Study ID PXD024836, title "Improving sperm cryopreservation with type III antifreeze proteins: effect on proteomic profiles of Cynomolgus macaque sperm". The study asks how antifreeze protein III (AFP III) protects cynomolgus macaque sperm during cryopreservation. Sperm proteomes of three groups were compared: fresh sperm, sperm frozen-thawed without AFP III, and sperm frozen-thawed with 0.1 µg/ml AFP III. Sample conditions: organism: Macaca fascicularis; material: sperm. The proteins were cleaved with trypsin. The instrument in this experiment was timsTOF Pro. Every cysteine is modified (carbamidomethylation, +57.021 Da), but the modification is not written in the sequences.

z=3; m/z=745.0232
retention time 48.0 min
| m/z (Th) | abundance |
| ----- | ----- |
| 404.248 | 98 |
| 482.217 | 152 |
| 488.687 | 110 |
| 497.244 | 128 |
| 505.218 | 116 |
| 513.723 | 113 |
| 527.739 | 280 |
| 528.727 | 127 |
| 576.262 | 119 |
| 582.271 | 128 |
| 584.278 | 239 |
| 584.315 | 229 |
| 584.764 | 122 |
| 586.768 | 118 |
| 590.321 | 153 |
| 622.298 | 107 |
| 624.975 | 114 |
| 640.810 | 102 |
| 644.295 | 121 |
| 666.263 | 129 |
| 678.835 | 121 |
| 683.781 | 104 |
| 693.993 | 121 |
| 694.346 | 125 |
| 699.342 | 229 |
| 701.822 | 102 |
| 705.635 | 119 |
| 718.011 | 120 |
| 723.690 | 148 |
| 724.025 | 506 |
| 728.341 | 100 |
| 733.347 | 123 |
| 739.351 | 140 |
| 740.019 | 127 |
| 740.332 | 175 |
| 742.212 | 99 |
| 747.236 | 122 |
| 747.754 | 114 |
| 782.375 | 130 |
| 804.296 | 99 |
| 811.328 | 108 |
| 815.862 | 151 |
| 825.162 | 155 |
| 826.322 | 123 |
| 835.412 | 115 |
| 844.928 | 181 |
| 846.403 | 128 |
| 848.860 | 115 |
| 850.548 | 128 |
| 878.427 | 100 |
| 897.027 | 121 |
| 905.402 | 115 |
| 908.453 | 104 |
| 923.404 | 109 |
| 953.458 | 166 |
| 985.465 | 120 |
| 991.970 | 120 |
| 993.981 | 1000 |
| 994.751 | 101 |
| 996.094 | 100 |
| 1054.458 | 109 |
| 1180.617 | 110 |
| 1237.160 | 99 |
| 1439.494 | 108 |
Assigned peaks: y4 = 404.248 | b9++ = 527.739 | b10++ = 584.278 | y11++ = 590.321 | b11++ = 640.810 | p-NH3+++ = 739.351 | y15-H2O++ = 835.412 | y16++ = 908.453 | y9 = 953.458 | y18-NH3++ = 985.465 | y18++ = 993.981 | b9 = 1054.458
Proposed sequence: M[Oxidation]VNGQEELHIISMETTSIGK [0.90]
Modified residues: oxidation on M1 | Elemental formula: C93H157N25O34S2 | Theoretical neutral mass: 2232.0766 Da | Matched intensity: 28% | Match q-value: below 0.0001